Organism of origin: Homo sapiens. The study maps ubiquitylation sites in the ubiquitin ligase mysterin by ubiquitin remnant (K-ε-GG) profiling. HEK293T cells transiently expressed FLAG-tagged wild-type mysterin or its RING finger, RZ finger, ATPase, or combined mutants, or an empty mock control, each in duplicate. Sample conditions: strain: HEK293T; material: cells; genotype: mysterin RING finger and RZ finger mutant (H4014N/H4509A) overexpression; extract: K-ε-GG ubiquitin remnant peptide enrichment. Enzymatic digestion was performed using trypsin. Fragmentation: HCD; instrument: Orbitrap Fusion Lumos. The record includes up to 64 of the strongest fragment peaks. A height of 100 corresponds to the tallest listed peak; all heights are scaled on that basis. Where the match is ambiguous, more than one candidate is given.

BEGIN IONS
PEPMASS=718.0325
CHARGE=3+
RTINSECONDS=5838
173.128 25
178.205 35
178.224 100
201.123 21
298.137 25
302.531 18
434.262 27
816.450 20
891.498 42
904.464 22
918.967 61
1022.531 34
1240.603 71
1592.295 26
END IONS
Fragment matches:
- y4, 434.26
- y8, 891.50
- y9, 1022.53
- y11, 1240.60
- y16++, 918.97
- b2, 201.12
- b3-H2O, 298.14
- a2, 173.13
Top candidate: VTDPSVAK[+114.0429]SMMAC[+57.0215]LLSSLK [90%]
Mods: a diglycine remnant of ubiquitin on K8 and carbamidomethylation on C13 | Elemental formula: C90H158N24O30S3 | Share of listed intensity explained: 58% | Protein match: Protein O-GlcNAcase (OGA, O60502) | Residues: 851-869 | Species: Homo sapiens | Measured neutral mass: 2151.076 Da | Order taken from the database: V1-T2, P4-K8, S9-M10, A12-L15, S16-K19